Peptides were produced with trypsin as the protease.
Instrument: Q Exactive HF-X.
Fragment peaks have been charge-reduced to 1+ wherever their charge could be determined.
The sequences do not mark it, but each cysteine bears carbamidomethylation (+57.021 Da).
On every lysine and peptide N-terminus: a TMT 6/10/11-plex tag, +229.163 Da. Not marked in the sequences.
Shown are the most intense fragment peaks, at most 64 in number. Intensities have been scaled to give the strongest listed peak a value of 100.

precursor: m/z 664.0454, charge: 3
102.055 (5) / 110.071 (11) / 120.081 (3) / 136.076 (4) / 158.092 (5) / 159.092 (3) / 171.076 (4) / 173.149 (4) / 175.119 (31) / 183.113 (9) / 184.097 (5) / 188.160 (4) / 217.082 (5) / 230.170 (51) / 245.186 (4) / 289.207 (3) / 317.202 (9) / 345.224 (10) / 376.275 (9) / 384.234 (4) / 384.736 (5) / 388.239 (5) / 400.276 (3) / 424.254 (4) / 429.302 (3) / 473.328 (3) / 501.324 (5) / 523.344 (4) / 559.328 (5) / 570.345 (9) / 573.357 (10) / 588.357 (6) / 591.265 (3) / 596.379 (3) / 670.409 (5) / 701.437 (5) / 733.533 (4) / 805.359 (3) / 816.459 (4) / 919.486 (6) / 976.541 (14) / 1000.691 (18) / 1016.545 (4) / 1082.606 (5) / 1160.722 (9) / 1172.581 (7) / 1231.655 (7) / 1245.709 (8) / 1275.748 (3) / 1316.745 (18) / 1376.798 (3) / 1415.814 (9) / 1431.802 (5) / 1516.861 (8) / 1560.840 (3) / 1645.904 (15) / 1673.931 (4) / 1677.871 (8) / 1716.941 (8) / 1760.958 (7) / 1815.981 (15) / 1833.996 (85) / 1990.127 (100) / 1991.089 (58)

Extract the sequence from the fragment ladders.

The precursor is at m/z 664.0454, its charge is 3+, and its neutral mass is 1989.114 Da.

y series from the C-terminal end, starting value H2O + H+ (19.018):
y1 175.119: +156.101 = R
y3 345.224: +170.105 = tentatively A + V, or G + L/I, order unknown
y ion 816.459: +471.235 = an unassigned stretch
y ion 1431.802: +615.343 = an unassigned stretch
y ion 1560.840: +129.038 = E
y ion 1673.931: +113.091 = L/I
Remainder from the last y ion to MH+: 316.19 = S with the terminal +229.16

b series (read from the N-terminus; start 1.007, a proton):
b1 317.202: +316.195 = S with the terminal +229.16
b3 559.328: +242.126 = tentatively E + L/I, order unknown
b ion 1245.709: +686.381 = an unassigned stretch
b ion 1316.745: +71.036 = A
b ion 1415.814: +99.069 = V
b ion 1516.861: +101.047 = T
b ion 1645.904: +129.043 = E
b ion 1716.941: +71.037 = A
(MH+ - H2O) less the final b ion: 255.17 = tentatively R + V, order unknown

From b 1245.709, y 816.459 and the neutral mass: 71.04 = A
From b 1716.941, y 175.119 and the neutral mass: 99.07 = V

Reading, N- to C-terminus: SLE<gap 615.343>AAVTEAVR (unresolved stretches are given as masses). Mass does not tell L from I, so L stands for either.

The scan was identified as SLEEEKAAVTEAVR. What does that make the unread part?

The gap of 615.343 is EEK(+229.16), calculated 615.343.
Whole peptide: calculated 1989.115 Da, measured 1989.114.

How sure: 99%
Marked peaks: 1990.127 = precursor, 230.170 = tag ion, 175.119 = y1, 1316.745 = b8, 1645.904 = b11, 345.224 = y3, 1415.814 = b9, 317.202 = b1, 1716.941 = b12, 1516.861 = b10, 1245.709 = b7, 102.055 = Imm-E, 158.092 = y1-NH3, 1431.802 = y11, 559.328 = b3, 816.459 = y8, 1673.931 = y13, 289.207 = a1, 1560.840 = y12